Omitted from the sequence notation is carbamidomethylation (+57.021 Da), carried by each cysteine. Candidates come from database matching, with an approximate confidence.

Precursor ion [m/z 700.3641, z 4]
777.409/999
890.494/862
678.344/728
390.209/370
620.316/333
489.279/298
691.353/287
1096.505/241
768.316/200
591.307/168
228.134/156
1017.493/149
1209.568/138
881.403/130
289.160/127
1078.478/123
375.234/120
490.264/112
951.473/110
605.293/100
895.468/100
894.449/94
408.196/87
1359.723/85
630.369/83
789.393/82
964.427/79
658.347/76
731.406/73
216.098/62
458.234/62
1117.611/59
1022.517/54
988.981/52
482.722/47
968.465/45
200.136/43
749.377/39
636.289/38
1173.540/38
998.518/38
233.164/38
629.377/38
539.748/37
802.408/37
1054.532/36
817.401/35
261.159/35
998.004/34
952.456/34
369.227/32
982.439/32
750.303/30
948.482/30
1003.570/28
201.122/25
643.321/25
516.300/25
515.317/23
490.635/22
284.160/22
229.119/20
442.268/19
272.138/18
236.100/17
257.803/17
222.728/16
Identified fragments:
ion	m/z
y3	289.160
y4	390.209
y5	489.279
y6	620.316
y7	691.353
y10	948.482
b2	228.134
b12	1359.723
b18^2+	998.004
b19^2+	1054.532
y3-NH3	272.138
a2	200.136
internal-TGG	216.098
Best candidate: INLETGKIEDFVKFDTGSIAMVTGGR (prob. 0.90)
Modified residues: none
Monoisotopic mass: 2797.4320 Da
Precursor error: -1.7 ppm
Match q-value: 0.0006
Probably co-isolated: FLM[+15.9949]SSGELTNILVSTDVTR, 3+, precursor 700.36. Ions: b2 261.159, y3 375.234, b3 408.196, y4 490.264, y5 591.307, y6 678.344, b7 768.316, y7 777.409, b8 881.403, y8 890.494, y9 1003.570, y10 1117.611

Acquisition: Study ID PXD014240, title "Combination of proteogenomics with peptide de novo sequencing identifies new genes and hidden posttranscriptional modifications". The origin of the sample is Sordaria macrospora. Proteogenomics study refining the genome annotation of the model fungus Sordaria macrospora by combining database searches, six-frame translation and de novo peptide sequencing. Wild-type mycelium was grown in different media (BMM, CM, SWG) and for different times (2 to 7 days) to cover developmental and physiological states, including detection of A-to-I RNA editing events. Conditions of this sample: strain: R19027 (wild type); genotype: wild type; genome: PRJNA391581; material: mycelium; time: 7 days; medium: BMM liquid medium; method: trypsin digestion, pH 8. Proteolytic enzyme: trypsin.